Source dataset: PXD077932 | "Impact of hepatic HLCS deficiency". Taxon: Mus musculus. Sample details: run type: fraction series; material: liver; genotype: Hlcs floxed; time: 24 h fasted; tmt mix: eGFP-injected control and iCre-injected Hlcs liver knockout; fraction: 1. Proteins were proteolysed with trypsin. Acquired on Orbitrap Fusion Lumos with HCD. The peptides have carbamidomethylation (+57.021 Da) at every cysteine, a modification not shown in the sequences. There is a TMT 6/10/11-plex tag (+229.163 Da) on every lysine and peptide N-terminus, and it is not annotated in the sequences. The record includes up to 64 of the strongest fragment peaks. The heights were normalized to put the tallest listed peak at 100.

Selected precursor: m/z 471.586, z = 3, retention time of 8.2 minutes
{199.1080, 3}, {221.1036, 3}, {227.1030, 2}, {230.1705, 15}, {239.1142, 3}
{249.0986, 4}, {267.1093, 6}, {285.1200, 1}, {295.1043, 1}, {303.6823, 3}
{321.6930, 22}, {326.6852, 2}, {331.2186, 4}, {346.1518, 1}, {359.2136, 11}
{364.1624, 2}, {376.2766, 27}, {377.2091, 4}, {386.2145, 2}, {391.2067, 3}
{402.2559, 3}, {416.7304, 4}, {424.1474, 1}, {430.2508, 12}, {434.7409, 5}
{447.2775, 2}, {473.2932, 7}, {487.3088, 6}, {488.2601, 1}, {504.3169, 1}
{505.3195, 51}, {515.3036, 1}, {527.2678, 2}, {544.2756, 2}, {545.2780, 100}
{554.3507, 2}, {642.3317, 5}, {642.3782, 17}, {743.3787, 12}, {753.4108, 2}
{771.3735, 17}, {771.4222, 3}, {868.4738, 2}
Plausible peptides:
* EADPEHEK, near certain
Modified residues: only the fixed ones; Molecular formula: C55[13C]8H99N13[15N]2O21; Explained intensity: 91%; Bonds covered: 7 of 7; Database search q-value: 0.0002; Protein match: Calpastatin (Cast, P51125); Organism: Mus musculus; Measured neutral mass: 1411.736 Da; Residues whose order the peaks leave open: none
Fragment assignments: 545.2780 = b3, 505.3195 = y2, 376.2766 = y1, 321.6930 = y3 2+, 771.3735 = b5, 642.3782 = y3, 230.1705 = intact tag, 430.2508 = b2, 743.3787 = a5, 359.2136 = b1, 267.1093 = int(EH), 487.3088 = y2-H2O, 642.3317 = b4, 434.7409 = y5 2+, 249.0986 = int(EH-H2O), 377.2091 = y4-H2O 2+, 331.2186 = a1, 402.2559 = a2, 199.1080 = int(PE-CO), 771.4222 = y4, 239.1142 = int(EH-CO), 753.4108 = y4-H2O, 364.1624 = int(PEH), 868.4738 = y5, 386.2145 = y4 2+, 227.1030 = int(PE), 527.2678 = b3-H2O, 346.1518 = int(PEH-H2O)